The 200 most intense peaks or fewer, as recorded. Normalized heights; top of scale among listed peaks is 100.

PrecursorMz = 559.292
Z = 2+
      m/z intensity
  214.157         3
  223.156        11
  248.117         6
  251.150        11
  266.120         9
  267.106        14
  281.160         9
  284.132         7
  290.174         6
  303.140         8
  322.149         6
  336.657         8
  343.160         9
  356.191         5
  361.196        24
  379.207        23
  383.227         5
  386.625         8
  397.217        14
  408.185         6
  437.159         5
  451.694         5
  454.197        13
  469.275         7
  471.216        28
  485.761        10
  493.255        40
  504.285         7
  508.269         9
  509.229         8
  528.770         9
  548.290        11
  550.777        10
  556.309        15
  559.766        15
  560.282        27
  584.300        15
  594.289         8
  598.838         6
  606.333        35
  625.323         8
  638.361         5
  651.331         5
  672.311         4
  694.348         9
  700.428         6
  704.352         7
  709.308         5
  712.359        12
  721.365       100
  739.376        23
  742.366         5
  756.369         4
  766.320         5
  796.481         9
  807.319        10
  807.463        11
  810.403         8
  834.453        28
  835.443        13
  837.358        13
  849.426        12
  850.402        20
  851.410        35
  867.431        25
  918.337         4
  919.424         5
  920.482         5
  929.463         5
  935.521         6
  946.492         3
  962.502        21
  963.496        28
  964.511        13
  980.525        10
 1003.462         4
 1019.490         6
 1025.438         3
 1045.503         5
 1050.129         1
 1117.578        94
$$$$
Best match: HIQNIDIQH (0.99)
Modified residues: none; Chemical formula: C48H76N16O15; Backbone bonds with an ion: 8 of 8; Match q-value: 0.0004; Order taken from the database: none
Peak labels: 223.156 = a2, 248.117 = y4-NH3++, 251.150 = b2, 267.106 = y2-NH3, 284.132 = y2, 343.160 = int(NID), 356.191 = int(IQN), 361.196 = b3-H2O, 379.207 = b3, 397.217 = y3, 469.275 = int(IQNI), 471.216 = int(QNID), 493.255 = b4, 550.777 = precursor-NH3++, 606.333 = b5, 625.323 = y5, 721.365 = b6, 739.376 = y6, 834.453 = b7, 849.426 = y7-H2O, 850.402 = y7-NH3, 867.431 = y7, 962.502 = b8, 963.496 = y8-NH3, 980.525 = y8, 1117.578 = precursor

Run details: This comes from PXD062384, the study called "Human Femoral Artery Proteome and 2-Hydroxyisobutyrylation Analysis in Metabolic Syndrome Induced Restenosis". The sample under study is from Homo sapiens. The peptides come from proteins digested with trypsin. Instrument used: timsTOF Pro. Charge deconvolution was applied to those fragments whose charge was readable.